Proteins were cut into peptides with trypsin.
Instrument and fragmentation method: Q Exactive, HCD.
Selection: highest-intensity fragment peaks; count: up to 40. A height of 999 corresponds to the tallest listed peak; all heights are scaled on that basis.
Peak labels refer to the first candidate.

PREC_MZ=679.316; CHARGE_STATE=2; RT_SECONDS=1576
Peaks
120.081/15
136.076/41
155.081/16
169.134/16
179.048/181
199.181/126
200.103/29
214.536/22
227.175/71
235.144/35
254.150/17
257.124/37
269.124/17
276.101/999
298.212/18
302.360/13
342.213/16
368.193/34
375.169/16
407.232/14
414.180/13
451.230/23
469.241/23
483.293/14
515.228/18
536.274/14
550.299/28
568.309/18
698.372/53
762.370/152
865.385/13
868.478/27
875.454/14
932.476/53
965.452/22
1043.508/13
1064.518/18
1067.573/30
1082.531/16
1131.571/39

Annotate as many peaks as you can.
276.101  y2
179.048  y1
368.193  int(PGNV)
469.241  int(PGNVT)
965.452  b10-H2O
515.228  b5
1064.518  b11-H2O
568.309  int(PGNVTV)
254.150  b3
269.124  int(PGN)
375.169  y3
155.081  b2
1082.531  b11
414.180  b4
865.385  b9-NH3

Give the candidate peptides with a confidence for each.
GPVC[Carbamidomethyl]TPGNVTVPC[Carbamidomethyl]
Confidence in the match: near certain

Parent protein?
Major outer membrane protein (NCTC12000_03173, A0A378K8U5), residues 24 to 36 (not unique: other genes encoding it, 20).